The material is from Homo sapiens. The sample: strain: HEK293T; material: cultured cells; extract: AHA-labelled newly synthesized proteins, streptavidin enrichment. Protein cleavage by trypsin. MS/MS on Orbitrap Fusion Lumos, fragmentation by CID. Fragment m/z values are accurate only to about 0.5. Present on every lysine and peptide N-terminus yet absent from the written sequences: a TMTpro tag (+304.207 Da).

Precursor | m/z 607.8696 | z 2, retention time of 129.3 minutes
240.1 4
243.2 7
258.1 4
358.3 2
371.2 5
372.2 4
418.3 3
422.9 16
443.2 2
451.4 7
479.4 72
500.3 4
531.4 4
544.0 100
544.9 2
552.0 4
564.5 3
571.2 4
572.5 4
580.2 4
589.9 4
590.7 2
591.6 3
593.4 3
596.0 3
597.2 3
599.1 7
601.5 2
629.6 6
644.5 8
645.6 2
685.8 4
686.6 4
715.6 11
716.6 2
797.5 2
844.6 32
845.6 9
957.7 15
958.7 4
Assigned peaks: 443.2 [y3] | 500.3 [y4] | 571.2 [y5] | 797.5 [y7] | 418.3 [b1] | 531.4 [b2] | 644.5 [b3] | 715.6 [b4] | 599.1 [precursor-H2O++] | 645.6 [b3 isotope] | 716.6 [b4 isotope]
Sequence: LLLAGMHR (0.90)
Modifications: only the fixed ones
Formula: C48[13C]7H96N14[15N]2O12S
Calculated mass: 1213.7290 Da
Matched intensity: 13%
Bonds covered: 5 of 7
Protein: GATOR2 complex protein MIOS (MIOS, Q9NXC5)
Location: 199-206
Species: Homo sapiens
Observed mass: 1213.725 Da